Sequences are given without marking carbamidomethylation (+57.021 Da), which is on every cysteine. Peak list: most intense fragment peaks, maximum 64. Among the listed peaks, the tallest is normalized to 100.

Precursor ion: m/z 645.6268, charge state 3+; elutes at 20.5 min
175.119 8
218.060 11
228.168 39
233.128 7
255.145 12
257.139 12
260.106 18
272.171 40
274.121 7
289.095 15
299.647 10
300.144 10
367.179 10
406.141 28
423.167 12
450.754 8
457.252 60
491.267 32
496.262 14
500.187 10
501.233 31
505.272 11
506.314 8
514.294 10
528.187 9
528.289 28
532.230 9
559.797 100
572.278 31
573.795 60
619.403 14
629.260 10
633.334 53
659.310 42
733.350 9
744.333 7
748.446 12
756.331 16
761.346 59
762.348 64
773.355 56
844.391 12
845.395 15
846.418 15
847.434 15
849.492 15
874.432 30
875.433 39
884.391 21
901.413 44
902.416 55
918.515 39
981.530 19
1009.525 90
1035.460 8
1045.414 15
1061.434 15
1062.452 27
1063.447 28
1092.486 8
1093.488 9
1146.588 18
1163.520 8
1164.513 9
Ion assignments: 175.119 is y1 +R, 272.171 is y2 +P, 457.252 is y4 +GQ, 572.278 is y5 +D, 659.310 is y6 +S, 773.355 is y7 +N, 844.391 is y8 +A, 901.413 is y9 +G, 1061.434 is y10 +C, 501.233 is b5, 299.647 is b6^2 +P, 761.346 is b7 +Y, 874.432 is b8 +L, 255.145 is y2-NH3, 756.331 is y7-NH3, 884.391 is y9-NH3, 733.350 is a7, 289.095 is int. CGA
Assignment: KEDAGPYLCGANSDGQPR
Estimated confidence: 0.99
Mods: only the fixed ones | Elemental formula: C79H123N25O30S | Theoretical neutral mass: 1933.8588 Da | Precursor mass error: -0.1 ppm | From protein: Polymeric immunoglobulin receptor (PIGR, A0A9L0T780)

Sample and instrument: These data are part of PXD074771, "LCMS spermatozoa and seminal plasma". Origin (species): Equus caballus. Cleaved with trypsin. Run on Q Exactive HF, fragmented with HCD.